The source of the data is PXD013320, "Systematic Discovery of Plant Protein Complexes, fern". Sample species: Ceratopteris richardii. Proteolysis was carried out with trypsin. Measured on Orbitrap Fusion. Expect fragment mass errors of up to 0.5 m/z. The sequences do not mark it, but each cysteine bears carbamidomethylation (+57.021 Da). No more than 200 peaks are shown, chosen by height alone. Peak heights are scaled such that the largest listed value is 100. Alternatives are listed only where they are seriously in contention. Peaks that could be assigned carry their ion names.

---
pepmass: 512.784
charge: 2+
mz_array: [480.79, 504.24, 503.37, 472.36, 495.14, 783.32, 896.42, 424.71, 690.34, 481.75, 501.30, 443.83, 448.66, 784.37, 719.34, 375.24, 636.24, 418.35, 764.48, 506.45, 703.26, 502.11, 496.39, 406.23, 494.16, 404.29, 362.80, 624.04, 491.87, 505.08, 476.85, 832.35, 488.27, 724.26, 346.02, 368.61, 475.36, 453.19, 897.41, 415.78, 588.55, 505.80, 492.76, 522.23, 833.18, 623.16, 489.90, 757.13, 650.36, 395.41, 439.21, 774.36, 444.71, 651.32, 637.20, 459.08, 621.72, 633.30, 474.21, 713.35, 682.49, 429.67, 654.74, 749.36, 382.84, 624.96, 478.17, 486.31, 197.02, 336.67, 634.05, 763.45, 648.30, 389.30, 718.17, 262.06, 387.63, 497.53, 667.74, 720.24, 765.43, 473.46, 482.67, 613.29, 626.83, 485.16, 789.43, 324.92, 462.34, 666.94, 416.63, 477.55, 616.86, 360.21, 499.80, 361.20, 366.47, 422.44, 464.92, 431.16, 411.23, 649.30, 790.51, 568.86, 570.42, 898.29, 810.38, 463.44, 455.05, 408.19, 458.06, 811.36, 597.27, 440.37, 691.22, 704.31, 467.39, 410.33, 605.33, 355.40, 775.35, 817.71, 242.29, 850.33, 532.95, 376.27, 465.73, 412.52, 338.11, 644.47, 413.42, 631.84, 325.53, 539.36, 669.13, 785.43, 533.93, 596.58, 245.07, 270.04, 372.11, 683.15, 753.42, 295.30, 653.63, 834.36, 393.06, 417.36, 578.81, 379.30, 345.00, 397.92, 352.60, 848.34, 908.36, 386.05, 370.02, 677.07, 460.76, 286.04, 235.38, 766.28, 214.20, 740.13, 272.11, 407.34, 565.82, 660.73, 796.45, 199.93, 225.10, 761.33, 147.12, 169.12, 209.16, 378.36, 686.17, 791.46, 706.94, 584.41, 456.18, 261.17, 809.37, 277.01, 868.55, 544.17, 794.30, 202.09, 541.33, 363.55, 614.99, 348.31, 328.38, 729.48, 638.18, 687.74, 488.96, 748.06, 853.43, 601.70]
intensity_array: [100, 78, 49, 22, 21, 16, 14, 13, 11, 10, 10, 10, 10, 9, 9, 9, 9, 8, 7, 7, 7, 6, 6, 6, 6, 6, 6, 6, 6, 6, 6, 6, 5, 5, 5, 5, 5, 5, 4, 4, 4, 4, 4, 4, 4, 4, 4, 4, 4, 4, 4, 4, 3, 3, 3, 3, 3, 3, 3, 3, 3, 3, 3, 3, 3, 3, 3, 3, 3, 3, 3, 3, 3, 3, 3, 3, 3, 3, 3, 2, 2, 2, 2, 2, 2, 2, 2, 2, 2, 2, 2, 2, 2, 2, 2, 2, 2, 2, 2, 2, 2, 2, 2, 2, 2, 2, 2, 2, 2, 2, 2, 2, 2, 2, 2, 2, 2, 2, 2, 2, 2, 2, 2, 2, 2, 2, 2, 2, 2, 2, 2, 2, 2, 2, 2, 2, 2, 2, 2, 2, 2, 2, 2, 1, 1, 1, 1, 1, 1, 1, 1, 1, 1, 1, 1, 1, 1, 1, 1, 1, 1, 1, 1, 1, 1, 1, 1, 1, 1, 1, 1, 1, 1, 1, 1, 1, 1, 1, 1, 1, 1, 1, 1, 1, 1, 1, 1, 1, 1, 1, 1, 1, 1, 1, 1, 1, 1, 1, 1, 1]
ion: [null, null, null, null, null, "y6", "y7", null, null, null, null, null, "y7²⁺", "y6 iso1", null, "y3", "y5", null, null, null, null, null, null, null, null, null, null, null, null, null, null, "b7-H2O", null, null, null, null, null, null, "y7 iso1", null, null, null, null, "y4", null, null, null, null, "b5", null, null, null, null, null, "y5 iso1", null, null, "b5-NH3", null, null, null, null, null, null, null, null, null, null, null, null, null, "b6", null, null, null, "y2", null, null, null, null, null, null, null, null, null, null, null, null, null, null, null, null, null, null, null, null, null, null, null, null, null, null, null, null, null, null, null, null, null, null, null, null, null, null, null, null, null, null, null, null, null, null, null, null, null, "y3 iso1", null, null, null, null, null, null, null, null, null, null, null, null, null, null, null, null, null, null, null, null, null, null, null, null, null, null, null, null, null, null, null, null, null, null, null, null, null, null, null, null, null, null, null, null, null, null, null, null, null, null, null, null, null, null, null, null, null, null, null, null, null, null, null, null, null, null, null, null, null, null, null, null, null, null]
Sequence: KIM(+15.99)NFISR
Certainty: 99%
Theoretical neutral mass: 1023.5535 Da | Matched intensity: 12% | Cleavages seen: 6 of 7 | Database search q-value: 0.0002 | Neutral mass: 1023.553 Da